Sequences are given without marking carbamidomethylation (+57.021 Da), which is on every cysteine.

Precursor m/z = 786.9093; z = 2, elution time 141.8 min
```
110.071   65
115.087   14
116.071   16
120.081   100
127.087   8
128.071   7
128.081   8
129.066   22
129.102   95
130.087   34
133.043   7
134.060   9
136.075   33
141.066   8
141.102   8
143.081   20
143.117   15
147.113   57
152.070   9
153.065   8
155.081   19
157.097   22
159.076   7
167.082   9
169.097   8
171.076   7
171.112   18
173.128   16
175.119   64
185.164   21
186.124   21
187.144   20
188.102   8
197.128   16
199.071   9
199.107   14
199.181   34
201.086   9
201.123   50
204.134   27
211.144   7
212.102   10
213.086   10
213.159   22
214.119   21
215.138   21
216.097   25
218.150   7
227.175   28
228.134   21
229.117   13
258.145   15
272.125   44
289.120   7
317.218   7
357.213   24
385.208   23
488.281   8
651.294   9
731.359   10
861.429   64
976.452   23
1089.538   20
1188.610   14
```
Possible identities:
- GVDIVLDPLGGSDTSK (confident)
Mods: none
Calculated monoisotopic mass: 1571.8043 Da
Error: -0.1 ppm
Bonds covered: 8 of 15
Source protein: Vesicle amine transport 1 (VAT1, A0A674GUJ8)
Residues: 270-285
Fragment ions: 147.113 -> y1; 651.294 -> y7; 861.429 -> y9; 976.452 -> y10; 1089.538 -> y11; 1188.610 -> y12; 157.097 -> b2; 272.125 -> b3; 385.208 -> b4; 130.087 -> y1-NH3; 129.102 -> a2; 357.213 -> a4; 228.134 -> int LGG

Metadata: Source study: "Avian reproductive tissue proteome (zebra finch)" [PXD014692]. The analysed material came from Taeniopygia guttata. The sample: run type: fraction series; extract: RIPA buffer protein extract, SDS-PAGE in-gel tryptic digest. Protein digestion was performed with trypsin. Mass spectrometer Q Exactive, fragmentation HCD.